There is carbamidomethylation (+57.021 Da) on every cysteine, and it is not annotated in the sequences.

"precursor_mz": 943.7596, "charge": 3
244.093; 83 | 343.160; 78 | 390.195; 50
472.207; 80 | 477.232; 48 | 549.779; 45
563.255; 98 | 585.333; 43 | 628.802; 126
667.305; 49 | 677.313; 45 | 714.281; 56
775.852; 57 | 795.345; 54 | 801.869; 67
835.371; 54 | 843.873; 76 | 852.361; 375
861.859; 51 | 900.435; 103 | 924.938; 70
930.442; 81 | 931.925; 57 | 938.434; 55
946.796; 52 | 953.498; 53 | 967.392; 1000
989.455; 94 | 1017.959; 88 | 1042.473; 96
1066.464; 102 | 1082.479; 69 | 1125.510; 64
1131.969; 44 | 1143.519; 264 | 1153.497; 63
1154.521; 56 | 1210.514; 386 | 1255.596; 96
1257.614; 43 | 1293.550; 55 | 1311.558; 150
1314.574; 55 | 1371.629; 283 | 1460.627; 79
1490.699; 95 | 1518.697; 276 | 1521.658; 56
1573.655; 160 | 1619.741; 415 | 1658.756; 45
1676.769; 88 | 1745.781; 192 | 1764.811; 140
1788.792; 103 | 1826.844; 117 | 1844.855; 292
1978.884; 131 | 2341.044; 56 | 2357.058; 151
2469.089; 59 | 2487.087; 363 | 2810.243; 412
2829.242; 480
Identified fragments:
* 390.195 = y4
* 795.345 = y7
* 852.361 = y8
* 967.392 = y9
* 1066.464 = y10
* 1153.497 = y11
* 1210.514 = y12
* 1311.558 = y13
* 1573.655 = y15
* 843.873 = y16²⁺
* 2487.087 = y23
* 244.093 = b3
* 343.160 = b4
* 1042.473 = b10
* 1143.519 = b11
* 628.802 = b12²⁺
* 1371.629 = b13
* 1518.697 = b14
* 1619.741 = b15
* 1676.769 = b16
* 931.925 = b18²⁺
* 989.455 = b19²⁺
* 1017.959 = b20²⁺
* 1082.479 = b21²⁺
* 1293.550 = y13-H2O
* 2341.044 = y22-NH3
* 2469.089 = y23-H2O
* 1125.510 = b11-H2O
* 563.255 = b11-H2O²⁺
* 677.313 = b13-H2O²⁺
* 801.869 = b15-NH3²⁺
* 1658.756 = b16-H2O
* 1745.781 = b17-H2O
* 1844.855 = b18-H2O
* 1490.699 = a14
* 2829.242 = precursor
* 477.232 = TIDF internal
Interpretation: DGAVEAEDRVTIDFTGSVDGEEFEGGK
Confidence: very high, 99%
Lower-ranked matches: none
Modified residues: none
Elemental formula: C119H181N31O49
Monoisotopic mass: 2828.2624 Da
Error: -1.9 ppm
Intensity explained: 73%
Cleavages seen: 15 of 26
Protein: Trigger factor (tig, P0A851)
Position in protein: 155-181
Order not shown by the fragments: D1-A3, E5-V10, E22-F23, E24-K27

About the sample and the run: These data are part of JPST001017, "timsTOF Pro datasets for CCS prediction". The sample originates from Escherichia coli. The sample: run type: fraction series; extract: tryptic digest, SCX StageTip fractionation; fraction: SCX fraction 1. Proteolysis was carried out with trypsin. The mass spectrometer used for acquisition was timsTOF Pro.